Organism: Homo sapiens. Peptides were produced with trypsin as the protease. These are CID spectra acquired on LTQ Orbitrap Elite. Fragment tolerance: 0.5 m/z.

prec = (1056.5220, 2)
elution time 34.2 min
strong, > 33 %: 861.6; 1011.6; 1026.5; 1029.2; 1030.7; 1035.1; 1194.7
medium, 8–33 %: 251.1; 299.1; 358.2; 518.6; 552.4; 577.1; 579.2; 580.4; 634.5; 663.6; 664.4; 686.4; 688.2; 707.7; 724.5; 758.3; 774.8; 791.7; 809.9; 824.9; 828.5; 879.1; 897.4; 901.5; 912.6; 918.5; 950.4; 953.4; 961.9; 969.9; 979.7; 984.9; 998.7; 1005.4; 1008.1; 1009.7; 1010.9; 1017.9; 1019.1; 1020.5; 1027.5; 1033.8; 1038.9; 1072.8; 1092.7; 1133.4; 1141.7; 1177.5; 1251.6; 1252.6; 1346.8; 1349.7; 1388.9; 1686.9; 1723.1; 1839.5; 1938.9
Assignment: (cam)-RVLGQLHGGPSSC(cam)SATGTNR, probability 0.75
Peak assignments: 580.4: b11++; 724.5: b6; 861.6: b7; 901.5: b8-NH3; 912.6: b18++; 918.5: b8; 953.4: y9; 1141.7: b11-H2O; 1177.5: y12-NH3; 1194.7: y12; 1251.6: y13; 1252.6: y13 M+1; 1686.9: y17